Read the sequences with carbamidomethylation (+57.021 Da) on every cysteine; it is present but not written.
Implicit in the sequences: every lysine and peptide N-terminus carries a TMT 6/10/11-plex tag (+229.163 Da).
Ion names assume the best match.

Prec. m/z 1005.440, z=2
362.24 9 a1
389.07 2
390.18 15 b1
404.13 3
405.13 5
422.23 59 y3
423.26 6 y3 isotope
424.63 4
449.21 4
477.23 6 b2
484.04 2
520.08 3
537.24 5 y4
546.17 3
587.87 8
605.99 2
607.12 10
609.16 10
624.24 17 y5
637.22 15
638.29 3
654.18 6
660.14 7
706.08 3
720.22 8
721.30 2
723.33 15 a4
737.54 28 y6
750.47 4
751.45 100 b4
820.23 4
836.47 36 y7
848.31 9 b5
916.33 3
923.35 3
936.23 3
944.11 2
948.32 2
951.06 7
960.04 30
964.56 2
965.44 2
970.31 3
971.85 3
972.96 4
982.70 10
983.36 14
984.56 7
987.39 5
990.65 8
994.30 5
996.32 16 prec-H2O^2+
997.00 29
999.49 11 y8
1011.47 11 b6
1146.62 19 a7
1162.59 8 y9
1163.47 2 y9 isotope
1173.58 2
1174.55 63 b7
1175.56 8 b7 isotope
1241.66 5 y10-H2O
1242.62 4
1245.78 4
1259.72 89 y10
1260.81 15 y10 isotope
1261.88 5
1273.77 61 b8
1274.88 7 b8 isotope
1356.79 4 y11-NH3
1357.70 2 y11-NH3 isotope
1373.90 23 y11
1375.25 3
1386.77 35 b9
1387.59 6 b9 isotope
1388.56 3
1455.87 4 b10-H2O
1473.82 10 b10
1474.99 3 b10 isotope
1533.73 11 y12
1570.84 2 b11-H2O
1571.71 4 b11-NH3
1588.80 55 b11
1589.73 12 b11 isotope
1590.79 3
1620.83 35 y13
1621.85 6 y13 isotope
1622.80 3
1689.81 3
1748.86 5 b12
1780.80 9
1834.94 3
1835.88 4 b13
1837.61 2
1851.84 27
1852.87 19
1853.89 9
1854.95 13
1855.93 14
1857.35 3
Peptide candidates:
1. CSCNPYYVLSDCSR - 99%
Mods: only the fixed ones; Calculated monoisotopic mass: 2008.8644 Da; Intensity explained: 69%; Cleavages seen: 13 of 13; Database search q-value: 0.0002; Source protein: Tenascin (PAPYR_951, A0ABQ8UT77); Protein positions: 3156-3169; Organism: Paratrimastix pyriformis

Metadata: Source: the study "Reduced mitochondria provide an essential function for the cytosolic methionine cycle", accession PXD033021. The sample comes from Paratrimastix pyriformis. Sample conditions: material: cells; tmt channels: differential centrifugation subcellular fractions (LOPIT). Enzyme used for proteolysis: trypsin. MS2 spectra: CID, acquired on Orbitrap Fusion. MS2 resolution: low (0.5 m/z tolerance).